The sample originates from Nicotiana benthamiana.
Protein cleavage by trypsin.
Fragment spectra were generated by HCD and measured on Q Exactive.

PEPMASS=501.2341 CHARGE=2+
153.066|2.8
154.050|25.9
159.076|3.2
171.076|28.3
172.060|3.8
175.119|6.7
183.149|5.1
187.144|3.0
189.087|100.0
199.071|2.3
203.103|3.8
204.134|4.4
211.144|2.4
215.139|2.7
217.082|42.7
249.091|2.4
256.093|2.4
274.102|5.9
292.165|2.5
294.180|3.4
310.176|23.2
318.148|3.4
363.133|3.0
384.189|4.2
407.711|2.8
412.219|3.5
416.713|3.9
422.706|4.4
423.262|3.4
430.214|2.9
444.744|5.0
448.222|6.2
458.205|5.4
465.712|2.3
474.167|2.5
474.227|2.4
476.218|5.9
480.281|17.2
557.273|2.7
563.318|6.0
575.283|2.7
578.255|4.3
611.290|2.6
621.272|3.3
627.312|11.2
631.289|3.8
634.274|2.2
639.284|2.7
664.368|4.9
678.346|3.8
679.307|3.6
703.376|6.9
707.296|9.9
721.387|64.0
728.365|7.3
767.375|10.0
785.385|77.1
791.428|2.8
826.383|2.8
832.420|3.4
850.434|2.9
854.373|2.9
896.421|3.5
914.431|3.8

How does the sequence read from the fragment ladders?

From precursor m/z 501.2341 and charge 2+, the neutral mass comes to 1000.454 Da.

For the y series, read from the C-terminus and start from water plus a proton (19.018):
y2 310.176: +291.158 = perhaps K + Y (order unknown)
y3 423.262: +113.086 = L/I
y4 480.281: +57.019 = G
y5 627.312: +147.031 = M(+15.99)
y6 728.365: +101.053 = T
y7 785.385: +57.020 = G
y8 914.431: +129.046 = E
Intact peptide (MH+) less the final y ion: 87.03 = S

b series, N-terminal residue first, counted from a proton (1.007):
b2 217.082: +216.075 = perhaps D + T, or E + S (order unknown)
b3 274.102: +57.020 = G

From these steps alone: SEGTM[+15.9949]GL{291.158}. I and L are not distinguished.

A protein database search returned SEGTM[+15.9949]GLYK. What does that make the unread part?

YK accounts for the 291.158 gap (calc. 291.158).
Total: 1000.454 Da calculated, 1000.454 Da from the precursor.

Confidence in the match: very high, 99%
What each peak is: 159.076 (internal GT), 189.087 (a2), 199.071 (b2-H2O), 217.082 (b2), 249.091 (internal TM[+15.9949]), 256.093 (b3-H2O), 274.102 (b3), 292.165 (y2-H2O), 310.176 (y2), 318.148 (internal M[+15.9949]GL), 363.133 (internal GTM[+15.9949]G), 384.189 (y7-H2O²⁺), 423.262 (y3), 480.281 (y4), 563.318 (y5-CH4SO), 627.312 (y5), 664.368 (y6-CH4SO), 721.387 (y7-CH4SO), 728.365 (y6), 767.375 (y7-H2O), 785.385 (y7), 850.434 (y8-CH4SO), 896.421 (y8-H2O), 914.431 (y8)